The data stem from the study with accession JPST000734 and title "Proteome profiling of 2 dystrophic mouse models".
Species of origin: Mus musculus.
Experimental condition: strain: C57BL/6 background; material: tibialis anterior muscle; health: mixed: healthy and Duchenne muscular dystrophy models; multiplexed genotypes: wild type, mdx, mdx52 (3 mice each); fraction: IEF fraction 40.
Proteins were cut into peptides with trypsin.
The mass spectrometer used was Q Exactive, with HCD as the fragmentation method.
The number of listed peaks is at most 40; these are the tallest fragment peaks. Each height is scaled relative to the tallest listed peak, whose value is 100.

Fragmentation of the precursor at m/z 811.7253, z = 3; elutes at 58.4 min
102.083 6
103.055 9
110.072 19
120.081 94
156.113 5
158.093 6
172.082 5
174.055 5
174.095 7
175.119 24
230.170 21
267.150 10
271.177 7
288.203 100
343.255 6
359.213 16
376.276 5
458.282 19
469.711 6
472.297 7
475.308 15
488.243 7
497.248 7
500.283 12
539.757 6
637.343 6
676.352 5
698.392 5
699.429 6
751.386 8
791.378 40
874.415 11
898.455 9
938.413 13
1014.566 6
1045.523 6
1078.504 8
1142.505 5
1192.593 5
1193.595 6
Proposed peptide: [TMT6plex]-EVW[Dioxidation]DM[Oxidation]FGVFFFNHPDLR
Match probability: 90%
Modified residues: a TMT 6/10/11-plex tag on the N-terminus, dioxidation on W3 and oxidation on M5
Formula: C112[13C]4H158N25[15N]O30S
Monoisotopic mass: 2432.1462 Da
Error: +3.2 ppm
Intensity explained: 78%
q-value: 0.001
Source protein: NADH dehydrogenase [ubiquinone] iron-sulfur protein 3, mitochondrial (Ndufs3, Q9DCT2)
Residues the ladder does not order: F6-G7, P14-D15
Ion assignments:
102.083 6 none
103.055 9 none
110.072 19 immonium H
120.081 94 immonium F
156.113 5 none
158.093 6 y1-NH3
172.082 5 none
174.055 5 none
174.095 7 none
175.119 24 y1
230.170 21 cleaved tag
267.150 10 none
271.177 7 y2-NH3
288.203 100 y2
343.255 6 none
359.213 16 b1
376.276 5 none
458.282 19 b2
469.711 6 none
472.297 7 none
475.308 15 none
488.243 7 none
497.248 7 none
500.283 12 y4
539.757 6 none
637.343 6 y5
676.352 5 b3
698.392 5 none
699.429 6 none
751.386 8 y6
791.378 40 b4
874.415 11 b5-CH4SO
898.455 9 y7
938.413 13 b5
1014.566 6 none
1045.523 6 y8
1078.504 8 b7-CH4SO
1142.505 5 b7
1192.593 5 y9
1193.595 6 y9 13C